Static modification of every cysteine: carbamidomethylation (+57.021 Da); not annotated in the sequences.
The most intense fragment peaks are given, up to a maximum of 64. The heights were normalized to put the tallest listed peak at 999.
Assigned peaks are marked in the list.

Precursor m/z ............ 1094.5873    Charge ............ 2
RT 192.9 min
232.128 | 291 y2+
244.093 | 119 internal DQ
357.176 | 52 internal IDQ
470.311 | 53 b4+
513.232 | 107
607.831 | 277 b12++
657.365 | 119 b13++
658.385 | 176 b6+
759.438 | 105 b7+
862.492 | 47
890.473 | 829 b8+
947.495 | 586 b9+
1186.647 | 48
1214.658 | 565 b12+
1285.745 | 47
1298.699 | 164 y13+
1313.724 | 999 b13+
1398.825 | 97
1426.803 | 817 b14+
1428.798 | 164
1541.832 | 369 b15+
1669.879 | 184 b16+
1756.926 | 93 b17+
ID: RVTLSTTMGPGLVIDQSSLNV (almost certain, 99%)
Modified residues: none; Theoretical neutral mass: 2187.1569 Da; Matched intensity: 92%; Bonds covered: 12 of 20; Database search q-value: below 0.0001; Species: Pseudomonas putida; Order taken from the database: R1-L4, S5-T6, P10-L12, S18-L19, N20-V21

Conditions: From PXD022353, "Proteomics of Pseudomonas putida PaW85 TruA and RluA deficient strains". Sample: Pseudomonas putida KT2440. Proteins were cut into peptides with trypsin. Instrument | LTQ Orbitrap XL.